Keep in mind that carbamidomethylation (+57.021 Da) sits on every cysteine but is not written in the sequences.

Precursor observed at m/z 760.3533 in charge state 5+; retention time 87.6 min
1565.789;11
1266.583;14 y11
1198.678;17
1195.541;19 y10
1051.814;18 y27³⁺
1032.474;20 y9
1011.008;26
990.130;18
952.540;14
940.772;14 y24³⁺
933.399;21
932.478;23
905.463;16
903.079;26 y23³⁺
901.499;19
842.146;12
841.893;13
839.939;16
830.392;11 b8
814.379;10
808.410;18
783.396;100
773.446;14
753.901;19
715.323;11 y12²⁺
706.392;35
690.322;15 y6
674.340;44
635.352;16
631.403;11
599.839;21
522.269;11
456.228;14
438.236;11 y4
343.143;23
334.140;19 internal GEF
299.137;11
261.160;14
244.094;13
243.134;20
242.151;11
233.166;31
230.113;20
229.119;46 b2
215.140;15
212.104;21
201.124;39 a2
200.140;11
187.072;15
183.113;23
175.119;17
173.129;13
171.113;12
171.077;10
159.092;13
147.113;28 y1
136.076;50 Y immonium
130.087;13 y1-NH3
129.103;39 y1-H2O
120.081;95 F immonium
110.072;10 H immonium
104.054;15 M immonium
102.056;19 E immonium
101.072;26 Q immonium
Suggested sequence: LDSTQVGEFLGDNDKFNKEVMYAYVDQHDFSGK as its M+1 isotope
Conf.: 30%
Other contenders: LDSTQVGEFLGDN[+0.9840]DKFNKEVMYAYVDQHDFSGK (confidence 30%); LDSTQVGEFLGDNDKFN[+0.9840]KEVMYAYVDQHDFSGK (confidence 25%)
Precursor neutral mass: 3796.730 Da (M+1 peak)

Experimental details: Taxon: Homo sapiens. The digesting enzyme was trypsin. The data were collected using HCD fragmentation.